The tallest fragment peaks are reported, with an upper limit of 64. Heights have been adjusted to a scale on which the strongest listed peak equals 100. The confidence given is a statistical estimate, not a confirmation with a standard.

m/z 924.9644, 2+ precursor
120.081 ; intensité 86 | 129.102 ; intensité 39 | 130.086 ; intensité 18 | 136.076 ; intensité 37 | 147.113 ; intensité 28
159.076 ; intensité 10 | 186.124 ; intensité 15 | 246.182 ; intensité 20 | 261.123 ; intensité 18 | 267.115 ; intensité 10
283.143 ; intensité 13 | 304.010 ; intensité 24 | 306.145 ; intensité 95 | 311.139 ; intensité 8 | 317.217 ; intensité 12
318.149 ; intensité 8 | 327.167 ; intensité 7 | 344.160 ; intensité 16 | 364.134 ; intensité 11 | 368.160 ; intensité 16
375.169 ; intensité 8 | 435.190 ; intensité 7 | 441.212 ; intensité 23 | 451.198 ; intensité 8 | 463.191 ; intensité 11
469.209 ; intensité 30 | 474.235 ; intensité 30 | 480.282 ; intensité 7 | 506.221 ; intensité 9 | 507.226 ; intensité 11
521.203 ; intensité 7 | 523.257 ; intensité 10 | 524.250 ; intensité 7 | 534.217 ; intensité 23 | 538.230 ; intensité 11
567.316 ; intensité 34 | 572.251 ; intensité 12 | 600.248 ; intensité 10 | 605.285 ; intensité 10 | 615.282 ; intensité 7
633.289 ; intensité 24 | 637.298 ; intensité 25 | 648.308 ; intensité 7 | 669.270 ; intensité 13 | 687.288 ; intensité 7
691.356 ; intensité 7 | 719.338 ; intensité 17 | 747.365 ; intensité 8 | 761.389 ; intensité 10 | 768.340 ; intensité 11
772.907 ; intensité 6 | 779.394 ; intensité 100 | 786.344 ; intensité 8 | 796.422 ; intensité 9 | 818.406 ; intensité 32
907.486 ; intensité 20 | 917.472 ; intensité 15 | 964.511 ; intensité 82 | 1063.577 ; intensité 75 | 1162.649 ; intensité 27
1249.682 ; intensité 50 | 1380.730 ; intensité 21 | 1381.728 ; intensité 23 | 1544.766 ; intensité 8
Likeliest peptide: TGFYMSVVGKPDSYAVK
Estimated confidence: firm
Error: +0.8 ppm; Matched intensity: 75%; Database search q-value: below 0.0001; Protein: S-ribosylhomocysteine lyase (ygaG, A0AAI8QHG8); Protein positions: 85-101; Taxon: Helicobacter cinaedi
Ions assigned:
147.11 → y1
246.18 → y2
317.22 → y3
480.28 → y4
567.32 → y5
779.39 → y7
907.49 → y8
964.51 → y9
1063.58 → y10
1162.65 → y11
1249.68 → y12
1380.73 → y13
159.08 → b2
306.15 → b3
469.21 → b4
600.25 → b5
687.29 → b6
786.34 → b7
129.10 → y1-H2O
130.09 → y1-NH3
761.39 → y7-H2O
451.20 → b4-H2O
669.27 → b6-H2O
768.34 → b7-H2O
441.21 → a4
572.25 → a5
186.12 → internal GK
283.14 → internal FY-CO
311.14 → internal FY
318.15 → internal MSV
368.16 → internal GFY
534.22 → internal PDSYA
633.29 → internal PDSYAV
120.08 → immonium F
136.08 → immonium Y
1381.73 → y13 13C

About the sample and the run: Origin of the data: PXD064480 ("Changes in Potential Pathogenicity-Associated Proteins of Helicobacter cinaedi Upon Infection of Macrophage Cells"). Species: Helicobacter cinaedi CCUG 18818 = ATCC BAA-847. Bacterial cells lysed in SDS/urea, reduced with DTT, alkylated with iodoacetamide, trypsin digested, StageTip desalted; nanoLC on 50 cm C18 column, Q Exactive HF-X DDA top-15 HCD; Mascot and X! Tandem search. Recorded for this sample: strain: ATCC BAA-847. The proteins underwent trypsin digestion.